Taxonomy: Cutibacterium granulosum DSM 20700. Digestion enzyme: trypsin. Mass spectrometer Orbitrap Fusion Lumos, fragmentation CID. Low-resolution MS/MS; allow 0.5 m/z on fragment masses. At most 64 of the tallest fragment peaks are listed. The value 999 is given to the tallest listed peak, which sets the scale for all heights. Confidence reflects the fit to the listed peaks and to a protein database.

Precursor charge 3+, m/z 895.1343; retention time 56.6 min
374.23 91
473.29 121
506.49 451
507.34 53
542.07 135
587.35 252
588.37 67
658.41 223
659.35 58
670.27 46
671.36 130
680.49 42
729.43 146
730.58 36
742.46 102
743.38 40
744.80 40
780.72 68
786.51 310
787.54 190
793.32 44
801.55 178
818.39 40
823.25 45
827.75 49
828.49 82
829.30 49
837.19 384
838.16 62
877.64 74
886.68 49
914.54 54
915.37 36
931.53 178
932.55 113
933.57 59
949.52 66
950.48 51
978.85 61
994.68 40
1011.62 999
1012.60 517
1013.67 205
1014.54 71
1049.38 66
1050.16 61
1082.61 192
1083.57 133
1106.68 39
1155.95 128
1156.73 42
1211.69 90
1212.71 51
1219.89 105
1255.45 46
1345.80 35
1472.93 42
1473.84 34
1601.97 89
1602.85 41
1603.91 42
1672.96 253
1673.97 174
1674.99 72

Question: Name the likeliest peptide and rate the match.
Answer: YVFTVHALPTETLEAPQGAANVQAR (99%)

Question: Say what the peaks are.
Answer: 374.23 y3 | 473.29 y4 | 506.49 y10++ | 542.07 y11++ | 587.35 y5 | 588.37 y5 isotope | 658.41 y6 | 659.35 y6 isotope | 671.36 b12-H2O++ | 680.49 b12++ | 729.43 y7 | 730.58 y7 isotope | 786.51 y8 | 787.54 y8 isotope | 801.55 b14++ | 818.39 b7 | 828.49 y16++ | 837.19 b15++ | 914.54 y9 | 915.37 y9 isotope | 931.53 b8 | 932.55 b8 isotope | 949.52 b17++ | 1011.62 y10 | 1012.60 y10 isotope | 1049.38 b20++ | 1082.61 y11 | 1083.57 y11 isotope | 1155.95 b22++ | 1211.69 y12 | 1212.71 y12 isotope | 1219.89 b23++ | 1255.45 b24++ | 1472.93 b13 | 1473.84 b13 isotope | 1601.97 b14 | 1602.85 b14 isotope | 1672.96 b15 | 1673.97 b15 isotope

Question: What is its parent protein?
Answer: Phosphatidylethanolamine-binding protein (H641_04109, U1EZE9), residues 109 to 133; number of other genes with the same peptide: 1.